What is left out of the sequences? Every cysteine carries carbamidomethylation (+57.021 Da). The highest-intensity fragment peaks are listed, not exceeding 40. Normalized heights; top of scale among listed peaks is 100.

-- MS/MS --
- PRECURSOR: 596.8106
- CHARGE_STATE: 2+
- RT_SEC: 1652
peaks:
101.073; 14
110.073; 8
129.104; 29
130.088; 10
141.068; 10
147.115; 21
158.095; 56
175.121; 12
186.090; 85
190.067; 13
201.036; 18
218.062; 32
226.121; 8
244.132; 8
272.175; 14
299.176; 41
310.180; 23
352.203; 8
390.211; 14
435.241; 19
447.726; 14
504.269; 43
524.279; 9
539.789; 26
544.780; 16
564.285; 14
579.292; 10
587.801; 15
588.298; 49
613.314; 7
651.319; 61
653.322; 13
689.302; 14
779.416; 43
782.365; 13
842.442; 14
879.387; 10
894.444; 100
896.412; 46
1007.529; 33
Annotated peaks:
158.095,a2
175.121,y1
186.090,b2
244.132,int. DK
272.175,y2
299.176,b3
390.211,y6++
435.241,y3
447.726,y7++
504.269,y8++
539.789,y9++
564.285,y4
587.801,precursor-H2O++
588.298,precursor-NH3++
651.319,y5
779.416,y6
894.444,y7
1007.529,y8
Peptide matches:
- NAIDKSEYPR, near certain, 99%
Modifications: none; Elemental formula: C51H81N15O18; Mass error: +15.3 ppm; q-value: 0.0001

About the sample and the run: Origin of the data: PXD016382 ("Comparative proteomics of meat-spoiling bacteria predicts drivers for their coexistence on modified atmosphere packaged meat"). Experimental condition: material: bacterial cells; medium: meat simulation medium; time: exponential growth phase. The proteins underwent trypsin digestion. Run on Q Exactive HF-X, fragmented with HCD.